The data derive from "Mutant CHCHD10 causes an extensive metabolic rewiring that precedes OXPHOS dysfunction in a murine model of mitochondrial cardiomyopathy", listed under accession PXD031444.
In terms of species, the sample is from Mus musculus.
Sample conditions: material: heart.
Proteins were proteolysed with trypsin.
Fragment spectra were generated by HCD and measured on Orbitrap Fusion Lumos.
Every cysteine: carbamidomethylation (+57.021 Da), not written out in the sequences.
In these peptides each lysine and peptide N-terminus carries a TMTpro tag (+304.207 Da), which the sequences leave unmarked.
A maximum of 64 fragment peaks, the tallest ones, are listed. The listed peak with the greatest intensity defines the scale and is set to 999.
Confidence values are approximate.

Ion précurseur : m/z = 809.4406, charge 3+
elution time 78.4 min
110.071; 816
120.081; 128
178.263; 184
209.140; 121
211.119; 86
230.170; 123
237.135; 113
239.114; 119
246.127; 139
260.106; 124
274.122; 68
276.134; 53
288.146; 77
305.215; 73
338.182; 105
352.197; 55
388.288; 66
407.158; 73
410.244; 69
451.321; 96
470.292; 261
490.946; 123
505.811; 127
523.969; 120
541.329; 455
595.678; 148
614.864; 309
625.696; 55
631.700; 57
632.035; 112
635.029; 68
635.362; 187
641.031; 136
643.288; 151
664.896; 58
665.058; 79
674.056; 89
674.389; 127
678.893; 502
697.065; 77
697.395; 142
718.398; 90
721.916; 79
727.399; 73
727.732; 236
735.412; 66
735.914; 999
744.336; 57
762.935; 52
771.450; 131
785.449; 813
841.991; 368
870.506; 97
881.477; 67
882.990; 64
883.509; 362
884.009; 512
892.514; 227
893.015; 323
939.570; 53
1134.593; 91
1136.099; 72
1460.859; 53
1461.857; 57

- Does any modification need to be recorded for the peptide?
  No reportable modification.

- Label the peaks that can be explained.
  110.07 → Imm-H
120.08 → Imm-F
209.14 → internal-HV-CO
211.12 → internal-TH-CO
237.14 → internal-HV
239.11 → internal-TH
246.13 → internal-CL-CO
260.11 → internal-VC
274.12 → internal-CL
276.13 → internal-FQ
305.22 → tag ion
338.18 → internal-THV
352.20 → internal-LTH
407.16 → y3
470.29 → b3^2
505.81 → b4^2
541.33 → b5^2
614.86 → b6^2
643.29 → y5
678.89 → b7^2
727.40 → b8-NH3^2
735.91 → b8^2
744.34 → y6
785.45 → b9^2
841.99 → b10^2
883.51 → b11-H2O^2
884.01 → b11-NH3^2
892.51 → b11^2
893.02 → b11^2+i
939.57 → b3

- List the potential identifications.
  1. SKDAAFQNVLTHVCLD [0.99]

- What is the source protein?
  Outer mitochondrial transmembrane helix translocase (Atad1, Q9D5T0), residues 346 to 361.